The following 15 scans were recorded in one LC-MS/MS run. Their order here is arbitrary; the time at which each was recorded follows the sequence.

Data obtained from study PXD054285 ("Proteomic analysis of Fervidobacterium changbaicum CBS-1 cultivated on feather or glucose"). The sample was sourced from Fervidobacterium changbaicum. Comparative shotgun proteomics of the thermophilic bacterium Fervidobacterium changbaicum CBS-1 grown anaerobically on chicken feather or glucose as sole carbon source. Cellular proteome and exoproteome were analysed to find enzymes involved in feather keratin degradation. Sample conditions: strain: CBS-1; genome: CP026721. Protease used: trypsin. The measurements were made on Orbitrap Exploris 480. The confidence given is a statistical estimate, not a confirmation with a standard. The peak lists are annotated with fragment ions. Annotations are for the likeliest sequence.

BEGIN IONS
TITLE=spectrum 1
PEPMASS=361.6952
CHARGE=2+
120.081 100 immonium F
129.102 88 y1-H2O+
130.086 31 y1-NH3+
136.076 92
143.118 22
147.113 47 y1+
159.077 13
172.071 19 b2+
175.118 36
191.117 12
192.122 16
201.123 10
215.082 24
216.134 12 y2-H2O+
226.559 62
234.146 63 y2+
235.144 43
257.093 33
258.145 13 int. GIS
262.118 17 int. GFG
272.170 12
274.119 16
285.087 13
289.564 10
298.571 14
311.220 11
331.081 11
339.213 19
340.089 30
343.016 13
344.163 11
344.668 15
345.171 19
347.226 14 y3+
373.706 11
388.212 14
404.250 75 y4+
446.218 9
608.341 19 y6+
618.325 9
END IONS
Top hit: NGFGISK, 0.99
RT (min): 27.2

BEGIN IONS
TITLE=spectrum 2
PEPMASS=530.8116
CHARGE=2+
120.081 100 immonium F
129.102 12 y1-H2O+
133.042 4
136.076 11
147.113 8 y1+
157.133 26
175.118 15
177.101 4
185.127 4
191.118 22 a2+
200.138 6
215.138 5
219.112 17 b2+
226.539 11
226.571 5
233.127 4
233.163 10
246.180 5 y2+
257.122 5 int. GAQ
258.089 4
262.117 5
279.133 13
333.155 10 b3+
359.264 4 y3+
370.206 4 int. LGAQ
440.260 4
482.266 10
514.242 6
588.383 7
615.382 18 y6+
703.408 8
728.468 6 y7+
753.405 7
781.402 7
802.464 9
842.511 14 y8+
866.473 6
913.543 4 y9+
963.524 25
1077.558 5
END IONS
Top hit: FANLGAQLVK, 0.99
RT (min): 58.7

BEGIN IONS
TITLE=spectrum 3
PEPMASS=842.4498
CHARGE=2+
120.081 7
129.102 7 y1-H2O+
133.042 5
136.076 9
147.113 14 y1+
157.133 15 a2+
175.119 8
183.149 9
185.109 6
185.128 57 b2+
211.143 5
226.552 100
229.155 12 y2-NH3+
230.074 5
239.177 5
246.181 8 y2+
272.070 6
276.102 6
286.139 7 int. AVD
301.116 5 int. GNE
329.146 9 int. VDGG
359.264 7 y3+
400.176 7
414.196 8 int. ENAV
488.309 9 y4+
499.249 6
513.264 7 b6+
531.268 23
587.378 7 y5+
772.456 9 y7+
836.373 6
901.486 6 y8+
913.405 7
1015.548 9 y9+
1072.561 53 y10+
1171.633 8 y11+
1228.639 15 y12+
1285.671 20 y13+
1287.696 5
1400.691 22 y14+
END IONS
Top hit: IAVDGGVGNENAVELVK, 0.99
RT (min): 63.0

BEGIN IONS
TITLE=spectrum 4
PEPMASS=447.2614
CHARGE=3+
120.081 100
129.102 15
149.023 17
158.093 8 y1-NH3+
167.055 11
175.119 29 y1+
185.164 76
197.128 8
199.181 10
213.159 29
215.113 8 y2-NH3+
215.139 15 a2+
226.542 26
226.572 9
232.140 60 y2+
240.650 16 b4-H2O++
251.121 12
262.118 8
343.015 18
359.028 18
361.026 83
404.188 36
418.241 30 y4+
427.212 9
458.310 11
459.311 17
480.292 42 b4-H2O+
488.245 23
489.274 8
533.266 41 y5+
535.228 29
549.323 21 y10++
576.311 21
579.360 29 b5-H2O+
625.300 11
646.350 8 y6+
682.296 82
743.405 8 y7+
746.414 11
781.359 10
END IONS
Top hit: ELVRVPLDSVGR, 0.99
Another precursor seems to contribute: LVFMGDGR (2+), giving b2+ 213.159, y4+ 404.188, y5+ 535.228, y6+ 682.296, y7+ 781.359
RT (min): 55.3

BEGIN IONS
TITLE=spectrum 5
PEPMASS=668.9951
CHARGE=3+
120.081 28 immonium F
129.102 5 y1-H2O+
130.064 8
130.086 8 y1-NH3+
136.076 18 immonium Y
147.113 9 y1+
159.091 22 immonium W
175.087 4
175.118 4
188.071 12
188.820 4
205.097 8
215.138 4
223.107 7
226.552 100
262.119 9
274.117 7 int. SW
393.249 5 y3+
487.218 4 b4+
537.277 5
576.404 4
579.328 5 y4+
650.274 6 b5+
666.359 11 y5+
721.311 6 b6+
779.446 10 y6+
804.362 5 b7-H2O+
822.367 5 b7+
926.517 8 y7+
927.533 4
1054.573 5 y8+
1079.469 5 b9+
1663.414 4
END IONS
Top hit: KENDYATEQFLSWFVK, 0.99
RT (min): 97.4

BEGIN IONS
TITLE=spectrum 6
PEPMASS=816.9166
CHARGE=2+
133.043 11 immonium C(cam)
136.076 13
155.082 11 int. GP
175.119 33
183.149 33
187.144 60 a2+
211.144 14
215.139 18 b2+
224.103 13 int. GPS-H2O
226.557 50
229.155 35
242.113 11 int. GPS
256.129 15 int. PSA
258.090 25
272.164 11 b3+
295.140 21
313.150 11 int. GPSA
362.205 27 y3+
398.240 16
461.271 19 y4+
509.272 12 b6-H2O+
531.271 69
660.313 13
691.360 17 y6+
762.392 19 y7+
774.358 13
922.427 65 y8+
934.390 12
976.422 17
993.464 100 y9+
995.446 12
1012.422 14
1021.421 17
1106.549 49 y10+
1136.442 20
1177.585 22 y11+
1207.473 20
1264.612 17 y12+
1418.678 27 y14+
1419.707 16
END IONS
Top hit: TLGPSALAC[Carbamidomethyl]ATEVNTK, 0.99
RT (min): 59.4

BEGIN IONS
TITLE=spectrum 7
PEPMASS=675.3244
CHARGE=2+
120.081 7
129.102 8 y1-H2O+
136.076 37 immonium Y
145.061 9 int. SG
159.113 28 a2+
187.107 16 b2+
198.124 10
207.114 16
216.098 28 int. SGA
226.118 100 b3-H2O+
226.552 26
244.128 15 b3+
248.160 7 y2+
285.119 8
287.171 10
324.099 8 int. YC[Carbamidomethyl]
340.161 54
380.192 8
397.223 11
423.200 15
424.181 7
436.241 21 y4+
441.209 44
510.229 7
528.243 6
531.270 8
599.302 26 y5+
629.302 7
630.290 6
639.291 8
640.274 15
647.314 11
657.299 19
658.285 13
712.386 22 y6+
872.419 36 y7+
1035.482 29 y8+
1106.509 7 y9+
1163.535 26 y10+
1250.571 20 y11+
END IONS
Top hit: VSGAYC[Carbamidomethyl]IYSTTK, 0.99
RT (min): 42.1

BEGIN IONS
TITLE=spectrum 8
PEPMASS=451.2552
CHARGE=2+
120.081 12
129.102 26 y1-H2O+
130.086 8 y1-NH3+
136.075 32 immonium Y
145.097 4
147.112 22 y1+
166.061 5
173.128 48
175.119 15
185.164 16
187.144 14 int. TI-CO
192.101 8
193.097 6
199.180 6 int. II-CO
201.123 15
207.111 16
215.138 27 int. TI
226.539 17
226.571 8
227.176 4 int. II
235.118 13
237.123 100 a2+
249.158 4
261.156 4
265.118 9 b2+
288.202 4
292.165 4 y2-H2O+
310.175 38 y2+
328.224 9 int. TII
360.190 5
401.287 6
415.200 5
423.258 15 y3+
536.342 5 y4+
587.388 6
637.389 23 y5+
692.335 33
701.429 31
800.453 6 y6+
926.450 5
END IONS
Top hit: TYTIIYK, 0.99
RT (min): 44.9

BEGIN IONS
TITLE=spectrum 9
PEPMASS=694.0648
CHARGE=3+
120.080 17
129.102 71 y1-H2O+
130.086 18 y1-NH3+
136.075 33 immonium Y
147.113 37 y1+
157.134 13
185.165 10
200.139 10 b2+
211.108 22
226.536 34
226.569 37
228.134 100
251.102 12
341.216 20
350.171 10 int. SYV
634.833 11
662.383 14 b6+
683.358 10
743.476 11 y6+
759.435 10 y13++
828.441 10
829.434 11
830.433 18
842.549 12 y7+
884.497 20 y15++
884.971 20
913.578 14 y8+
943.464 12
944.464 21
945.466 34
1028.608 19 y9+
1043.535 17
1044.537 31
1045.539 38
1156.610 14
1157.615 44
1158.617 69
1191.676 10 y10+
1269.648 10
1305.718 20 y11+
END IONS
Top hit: KAISYVINYDAVIRDVLK, 0.98
RT (min): 87.3

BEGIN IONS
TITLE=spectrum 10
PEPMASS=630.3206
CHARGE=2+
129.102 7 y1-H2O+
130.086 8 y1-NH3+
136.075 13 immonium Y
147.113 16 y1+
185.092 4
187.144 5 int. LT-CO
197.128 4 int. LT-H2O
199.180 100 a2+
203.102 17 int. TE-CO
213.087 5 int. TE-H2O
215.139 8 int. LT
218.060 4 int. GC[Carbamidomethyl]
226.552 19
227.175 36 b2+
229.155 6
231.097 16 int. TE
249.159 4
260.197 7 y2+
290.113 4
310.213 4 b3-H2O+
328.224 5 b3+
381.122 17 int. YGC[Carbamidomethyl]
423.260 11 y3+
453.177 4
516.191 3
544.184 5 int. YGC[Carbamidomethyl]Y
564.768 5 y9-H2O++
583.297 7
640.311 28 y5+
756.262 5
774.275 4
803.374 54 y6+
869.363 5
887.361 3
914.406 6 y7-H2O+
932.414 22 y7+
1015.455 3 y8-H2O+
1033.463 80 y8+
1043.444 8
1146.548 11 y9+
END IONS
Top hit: LLTEYGC[Carbamidomethyl]YIK, 0.99
RT (min): 62.0

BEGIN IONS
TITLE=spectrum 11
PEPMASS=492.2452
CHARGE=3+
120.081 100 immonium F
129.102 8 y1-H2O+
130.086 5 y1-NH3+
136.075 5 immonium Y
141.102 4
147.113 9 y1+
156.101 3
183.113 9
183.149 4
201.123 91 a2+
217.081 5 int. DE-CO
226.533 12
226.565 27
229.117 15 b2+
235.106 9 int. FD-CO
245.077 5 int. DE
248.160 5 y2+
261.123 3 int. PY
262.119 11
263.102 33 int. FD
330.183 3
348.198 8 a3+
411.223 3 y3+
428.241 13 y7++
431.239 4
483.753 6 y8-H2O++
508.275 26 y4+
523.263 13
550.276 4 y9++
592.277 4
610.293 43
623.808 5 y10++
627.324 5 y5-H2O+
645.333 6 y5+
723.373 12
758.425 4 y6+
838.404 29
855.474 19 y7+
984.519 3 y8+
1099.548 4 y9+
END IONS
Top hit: DLFDEPLHPYTK, 0.99
RT (min): 68.3

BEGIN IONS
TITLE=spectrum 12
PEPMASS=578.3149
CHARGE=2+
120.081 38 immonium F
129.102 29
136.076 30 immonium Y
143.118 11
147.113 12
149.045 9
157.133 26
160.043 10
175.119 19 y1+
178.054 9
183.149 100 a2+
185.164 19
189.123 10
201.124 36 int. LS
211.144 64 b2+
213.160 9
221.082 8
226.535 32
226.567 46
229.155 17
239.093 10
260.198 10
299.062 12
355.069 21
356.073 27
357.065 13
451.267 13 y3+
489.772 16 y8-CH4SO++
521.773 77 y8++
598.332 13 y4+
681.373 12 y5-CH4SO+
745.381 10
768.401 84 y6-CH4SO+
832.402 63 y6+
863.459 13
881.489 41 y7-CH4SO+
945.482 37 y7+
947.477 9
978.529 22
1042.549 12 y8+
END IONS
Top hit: LPLSM[Oxidation]FYLR, 0.99
RT (min): 79.2

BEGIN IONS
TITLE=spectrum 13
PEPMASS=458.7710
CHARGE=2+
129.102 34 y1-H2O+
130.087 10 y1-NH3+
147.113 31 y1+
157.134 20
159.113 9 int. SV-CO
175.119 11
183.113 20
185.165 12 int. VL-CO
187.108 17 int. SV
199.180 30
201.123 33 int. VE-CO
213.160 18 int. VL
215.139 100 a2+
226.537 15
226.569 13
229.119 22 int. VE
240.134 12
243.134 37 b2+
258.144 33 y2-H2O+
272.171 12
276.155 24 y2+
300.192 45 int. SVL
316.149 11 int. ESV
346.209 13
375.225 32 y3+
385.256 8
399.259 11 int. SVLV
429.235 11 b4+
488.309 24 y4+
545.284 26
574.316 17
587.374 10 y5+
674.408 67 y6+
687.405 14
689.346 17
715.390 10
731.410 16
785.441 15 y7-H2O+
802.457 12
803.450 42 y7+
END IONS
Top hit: LESVLVEK, 0.99
RT (min): 39.9

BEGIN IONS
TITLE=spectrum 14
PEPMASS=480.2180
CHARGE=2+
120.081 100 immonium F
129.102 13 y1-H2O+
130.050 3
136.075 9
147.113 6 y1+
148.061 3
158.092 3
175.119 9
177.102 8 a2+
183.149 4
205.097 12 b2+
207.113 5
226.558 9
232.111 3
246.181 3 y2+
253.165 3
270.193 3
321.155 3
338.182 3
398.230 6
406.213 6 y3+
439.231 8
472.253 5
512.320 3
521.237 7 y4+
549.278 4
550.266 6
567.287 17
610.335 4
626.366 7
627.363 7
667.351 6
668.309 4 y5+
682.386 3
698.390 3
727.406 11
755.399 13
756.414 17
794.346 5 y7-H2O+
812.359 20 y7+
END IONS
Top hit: FGSFDC[Carbamidomethyl]VK, 0.99
RT (min): 44.5

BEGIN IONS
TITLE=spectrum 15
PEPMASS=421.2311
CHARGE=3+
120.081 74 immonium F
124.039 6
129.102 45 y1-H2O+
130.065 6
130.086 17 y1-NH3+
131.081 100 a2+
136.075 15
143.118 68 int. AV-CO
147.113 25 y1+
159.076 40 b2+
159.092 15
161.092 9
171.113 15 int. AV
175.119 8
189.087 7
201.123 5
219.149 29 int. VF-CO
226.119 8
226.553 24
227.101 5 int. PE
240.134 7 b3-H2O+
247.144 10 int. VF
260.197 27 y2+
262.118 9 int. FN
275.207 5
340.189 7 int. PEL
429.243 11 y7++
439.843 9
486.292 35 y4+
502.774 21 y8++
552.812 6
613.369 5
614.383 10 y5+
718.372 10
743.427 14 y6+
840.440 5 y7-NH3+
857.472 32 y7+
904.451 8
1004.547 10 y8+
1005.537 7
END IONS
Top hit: SAVFNEKPELK, 0.99
RT (min): 34.3